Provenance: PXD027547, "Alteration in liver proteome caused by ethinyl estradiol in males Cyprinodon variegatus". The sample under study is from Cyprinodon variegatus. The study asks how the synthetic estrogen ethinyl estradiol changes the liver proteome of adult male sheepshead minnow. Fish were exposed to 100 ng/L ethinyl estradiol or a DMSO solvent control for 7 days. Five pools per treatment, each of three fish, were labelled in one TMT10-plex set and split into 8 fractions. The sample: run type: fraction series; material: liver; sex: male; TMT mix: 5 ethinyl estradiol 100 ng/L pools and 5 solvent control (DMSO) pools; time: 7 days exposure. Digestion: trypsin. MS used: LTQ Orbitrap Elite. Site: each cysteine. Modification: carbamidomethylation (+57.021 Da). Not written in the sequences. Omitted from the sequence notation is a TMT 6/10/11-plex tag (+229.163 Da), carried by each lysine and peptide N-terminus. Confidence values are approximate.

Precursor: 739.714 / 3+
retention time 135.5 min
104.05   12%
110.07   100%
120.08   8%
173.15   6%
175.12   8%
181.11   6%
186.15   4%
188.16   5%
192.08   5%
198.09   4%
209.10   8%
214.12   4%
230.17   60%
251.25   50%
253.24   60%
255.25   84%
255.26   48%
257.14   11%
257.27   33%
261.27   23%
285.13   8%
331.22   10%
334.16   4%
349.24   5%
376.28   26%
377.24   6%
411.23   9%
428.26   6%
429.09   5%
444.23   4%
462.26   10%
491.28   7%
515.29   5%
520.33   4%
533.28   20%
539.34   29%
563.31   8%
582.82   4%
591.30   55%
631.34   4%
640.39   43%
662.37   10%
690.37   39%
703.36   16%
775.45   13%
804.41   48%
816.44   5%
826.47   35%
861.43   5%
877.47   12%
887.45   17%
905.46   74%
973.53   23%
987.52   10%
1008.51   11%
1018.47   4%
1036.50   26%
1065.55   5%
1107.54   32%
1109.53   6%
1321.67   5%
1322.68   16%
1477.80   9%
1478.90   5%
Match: TMEVNTMAHFWTYK [99%]
Modified residues: only the fixed ones
Elemental formula: C96[13C]8H155N21[15N]2O26S2
Explained intensity: 59%
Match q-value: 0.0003
Source protein: Short chain dehydrogenase/reductase family 16C, member 5a (A0A3Q2DGL0)
Precursor neutral mass: 2216.120 Da
Order taken from the database: none
Matched peaks: 104.05 imm. M, 110.07 imm. H, 120.08 imm. F, 181.11 internal AH-28, 209.10 internal AH, 214.12 internal VN, 230.17 cleaved tag, 257.14 internal HF-28, 285.13 internal HF, 331.22 b1, 334.16 internal FW, 376.28 y1, 462.26 b2, 539.34 y2, 563.31 a3, 591.30 b3, 640.39 y3, 662.37 a4, 690.37 b4, 804.41 b5, 826.47 y4, 877.47 a6, 887.45 b6-18, 905.46 b6, 973.53 y5, 1008.51 a7, 1036.50 b7, 1107.54 b8